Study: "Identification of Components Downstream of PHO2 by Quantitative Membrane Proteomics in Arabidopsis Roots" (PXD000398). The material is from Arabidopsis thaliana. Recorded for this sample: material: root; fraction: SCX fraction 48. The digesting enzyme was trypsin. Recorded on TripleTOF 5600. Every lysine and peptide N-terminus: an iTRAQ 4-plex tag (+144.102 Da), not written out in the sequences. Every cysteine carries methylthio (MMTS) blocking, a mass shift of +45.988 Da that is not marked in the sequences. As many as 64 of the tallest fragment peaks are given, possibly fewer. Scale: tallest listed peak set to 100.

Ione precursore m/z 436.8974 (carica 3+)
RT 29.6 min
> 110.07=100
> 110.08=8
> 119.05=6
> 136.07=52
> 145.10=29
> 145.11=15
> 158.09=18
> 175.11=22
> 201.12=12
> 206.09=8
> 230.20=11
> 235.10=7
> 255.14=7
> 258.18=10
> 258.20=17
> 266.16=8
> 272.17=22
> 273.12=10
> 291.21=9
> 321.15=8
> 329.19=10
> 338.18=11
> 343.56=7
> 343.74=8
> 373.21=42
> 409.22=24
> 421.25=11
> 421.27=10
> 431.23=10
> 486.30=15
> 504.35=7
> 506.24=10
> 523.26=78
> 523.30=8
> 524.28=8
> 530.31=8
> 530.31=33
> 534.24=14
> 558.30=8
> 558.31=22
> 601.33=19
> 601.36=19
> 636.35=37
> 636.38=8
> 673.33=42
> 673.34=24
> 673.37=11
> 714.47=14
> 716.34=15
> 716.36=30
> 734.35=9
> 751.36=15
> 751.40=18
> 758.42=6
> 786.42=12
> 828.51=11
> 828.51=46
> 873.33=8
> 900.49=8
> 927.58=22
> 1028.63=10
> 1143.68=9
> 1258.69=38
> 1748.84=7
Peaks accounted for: [(158.09, "y1-NH3+"), (230.20, "a1+"), (258.20, "b1+"), (338.18, "y2+"), (409.22, "y3+"), (431.23, "p-NH3+++"), (506.24, "y4-NH3+"), (523.26, "y4+"), (530.31, "a3+"), (558.31, "b3+"), (636.35, "y5+"), (673.34, "b4+"), (734.35, "y6-NH3+"), (751.36, "y6+"), (758.42, "a5+"), (786.42, "b5+")]
Assignment: LYHDLNAYR, moderate, 65%; else IYHDLNAYR, very low, 35%
These differ only by I and L, which have the same mass.
Apparently also in the isolation window: SKPINVTDDITPR (4+), giving y5+ 601.33, b4+ 714.47, b5+ 828.51, b6+ 927.58, b7+ 1028.63